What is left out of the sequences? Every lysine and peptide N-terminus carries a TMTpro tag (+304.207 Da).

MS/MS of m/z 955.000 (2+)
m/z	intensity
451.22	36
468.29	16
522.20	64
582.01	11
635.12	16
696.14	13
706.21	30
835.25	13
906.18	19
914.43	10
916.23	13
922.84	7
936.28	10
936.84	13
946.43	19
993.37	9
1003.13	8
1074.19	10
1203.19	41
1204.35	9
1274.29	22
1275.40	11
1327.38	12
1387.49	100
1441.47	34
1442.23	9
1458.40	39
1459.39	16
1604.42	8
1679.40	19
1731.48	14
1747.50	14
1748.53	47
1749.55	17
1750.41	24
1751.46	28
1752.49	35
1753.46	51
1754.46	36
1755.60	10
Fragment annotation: y1 at 451.22; y2 at 522.20; y3 at 635.12; y4 at 706.21; y5 at 835.25; y6 at 906.18; y7 at 993.37; y10 at 1327.38; y11 at 1441.47; b1 at 468.29; b2 at 582.01; b3 at 696.14; b5 at 916.23; b6 at 1003.13; b7 at 1074.19; b8 at 1203.19; b9 at 1274.29; b10 at 1387.49; b11 at 1458.40; b8 13C at 1204.35; b9 13C at 1275.40; b11 13C at 1459.39
Best hit: YNNGM(diox)SAEAIAK [90%]
Modifications: dioxidation on M5; Molecular formula: C69[13C]14H135N17[15N]4O27S; Matched intensity: 59%; Bonds covered: 10 of 11; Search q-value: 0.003; Measured neutral mass: 1907.985 Da; Order not fixed by the main ion series: G4-M5

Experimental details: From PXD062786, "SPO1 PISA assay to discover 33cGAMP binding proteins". The sample comes from Bacillus phage SPO1. The study asks which proteins in Bacillus phage SPO1-infected cell lysate bind the bacterial immune signal 3′3′-cGAMP, as part of discovering the anti-CBASS protein Acb4. Lysates were incubated with buffer, 3′3′-cGAMP or 3′3′-cGG, heated across a temperature gradient, and the soluble proteins were compared by TMT-multiplexed proteome integral solubility alteration (PISA) proteomics. Sample details: material: phage-infected cell lysate; extract: soluble protein after heat treatment (PISA); multiplexed conditions: buffer control, 3′3′-cGAMP 200 µM, 3′3′-cGG 200 µM; heat gradient 48–58 °C. The enzyme used for digestion was trypsin. The spectra come from Orbitrap Eclipse, and fragmentation was by CID. Expect fragment mass errors of up to 0.5 m/z.